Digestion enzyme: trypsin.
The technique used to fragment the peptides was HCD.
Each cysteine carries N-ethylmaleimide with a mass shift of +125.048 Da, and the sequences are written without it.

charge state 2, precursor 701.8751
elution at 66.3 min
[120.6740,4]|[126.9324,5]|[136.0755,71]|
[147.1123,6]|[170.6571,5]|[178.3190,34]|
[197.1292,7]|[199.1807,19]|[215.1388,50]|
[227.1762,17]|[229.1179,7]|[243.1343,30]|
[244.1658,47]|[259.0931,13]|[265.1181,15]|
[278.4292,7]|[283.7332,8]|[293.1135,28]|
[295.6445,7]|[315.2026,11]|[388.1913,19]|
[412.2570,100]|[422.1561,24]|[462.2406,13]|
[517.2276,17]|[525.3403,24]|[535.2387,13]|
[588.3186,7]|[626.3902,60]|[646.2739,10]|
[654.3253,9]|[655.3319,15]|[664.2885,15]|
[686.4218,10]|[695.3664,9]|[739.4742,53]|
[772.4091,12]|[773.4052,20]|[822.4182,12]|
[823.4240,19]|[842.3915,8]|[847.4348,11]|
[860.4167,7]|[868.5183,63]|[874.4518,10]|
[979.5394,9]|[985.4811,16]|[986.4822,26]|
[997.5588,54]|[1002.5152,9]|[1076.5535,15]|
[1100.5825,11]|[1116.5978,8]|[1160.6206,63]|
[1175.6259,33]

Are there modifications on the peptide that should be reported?
Modifications to report: none.

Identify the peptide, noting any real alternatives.
ELYEEITIPAPK
Match confidence: firm, 99%

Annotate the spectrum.
Imm-Y at 136.08, y1 at 147.11, a2 at 215.14, b2 at 243.13, y2 at 244.17, EE internal at 259.09, YE-CO internal at 265.12, YE internal at 293.11, y3 at 315.20, b3-H2O at 388.19, y4 at 412.26, YEE internal at 422.16, b4-H2O at 517.23, y5 at 525.34, b4 at 535.24, y6 at 626.39, b5-H2O at 646.27, b5 at 664.29, y7 at 739.47, b7-H2O at 860.42, y8 at 868.52, y9-H2O at 979.54, y9 at 997.56, y10 at 1160.62

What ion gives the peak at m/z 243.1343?
The ion at m/z 243.1343 is b2, corresponding to the first 2 residues (EL), charge 1+.

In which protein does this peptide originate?
DNA/RNA helicase, DEAD/DEAH boxtype (Rt10032_c07g3123, A0A511KGQ6, Rhodotorula toruloides), residues 296 to 307; number of other genes with the same peptide: 2.

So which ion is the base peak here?
The ion y4 accounts for m/z 412.2570: the last 4 residues (PAPK), charge 1+.

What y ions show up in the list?
y1, y2, y3, y4, y5, y6, y7, y8, y9 and y10.